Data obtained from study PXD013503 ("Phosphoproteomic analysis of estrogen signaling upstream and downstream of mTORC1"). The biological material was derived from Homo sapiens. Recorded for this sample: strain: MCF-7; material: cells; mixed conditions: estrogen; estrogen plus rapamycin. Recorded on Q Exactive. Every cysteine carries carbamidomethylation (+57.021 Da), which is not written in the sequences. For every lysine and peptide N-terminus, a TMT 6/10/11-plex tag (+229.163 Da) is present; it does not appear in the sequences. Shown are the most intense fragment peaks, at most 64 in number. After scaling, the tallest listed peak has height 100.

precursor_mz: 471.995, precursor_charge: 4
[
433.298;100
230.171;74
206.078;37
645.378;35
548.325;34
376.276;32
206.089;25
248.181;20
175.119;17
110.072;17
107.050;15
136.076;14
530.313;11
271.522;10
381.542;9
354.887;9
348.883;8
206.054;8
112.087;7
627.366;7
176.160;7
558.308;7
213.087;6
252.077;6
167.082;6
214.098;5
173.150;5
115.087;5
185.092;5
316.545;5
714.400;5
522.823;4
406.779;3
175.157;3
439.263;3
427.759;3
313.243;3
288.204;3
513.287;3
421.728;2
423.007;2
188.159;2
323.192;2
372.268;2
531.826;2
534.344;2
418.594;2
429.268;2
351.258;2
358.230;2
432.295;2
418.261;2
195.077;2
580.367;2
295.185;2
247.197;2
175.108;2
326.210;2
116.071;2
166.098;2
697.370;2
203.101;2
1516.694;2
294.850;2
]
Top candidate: KRS[+79.9663]YS[+79.9663]PDGK
Match confidence: 95%
Modified residues: phosphorylation on S3 and phosphorylation on S5
Matched intensity: 52%
Bond coverage: 5 of 8
Source protein: Matrin-3 (MATR3, P43243)
Protein's organism: Homo sapiens
Observed mass: 1883.951 Da
Order taken from the database: K1-R2, S3-S5
Peak assignments:
[
433.298;100 y2
230.171;74 cleaved tag
206.078;37 ?
645.378;35 y4
548.325;34 y3
376.276;32 y1
206.089;25 ?
248.181;20 ?
175.119;17 ?
110.072;17 ?
107.050;15 ?
136.076;14 immonium Y
530.313;11 y3-H2O
271.522;10 ?
381.542;9 ?
354.887;9 ?
348.883;8 ?
206.054;8 ?
112.087;7 immonium R-NH3
627.366;7 y4-H2O
176.160;7 ?
558.308;7 ?
213.087;6 ?
252.077;6 ?
167.082;6 ?
214.098;5 ?
173.150;5 ?
115.087;5 ?
185.092;5 ?
316.545;5 ?
714.400;5 y5-H3PO4
522.823;4 ?
406.779;3 b3-H3PO4^2
175.157;3 ?
439.263;3 ?
427.759;3 ?
313.243;3 ?
288.204;3 ?
513.287;3 ?
421.728;2 ?
423.007;2 ?
188.159;2 ?
323.192;2 y4^2
372.268;2 b2^2
531.826;2 ?
534.344;2 ?
418.594;2 ?
429.268;2 ?
351.258;2 ?
358.230;2 ?
432.295;2 ?
418.261;2 ?
195.077;2 ?
580.367;2 ?
295.185;2 ?
247.197;2 ?
175.108;2 ?
326.210;2 ?
116.071;2 ?
166.098;2 ?
697.370;2 ?
203.101;2 ?
1516.694;2 ?
294.850;2 ?
]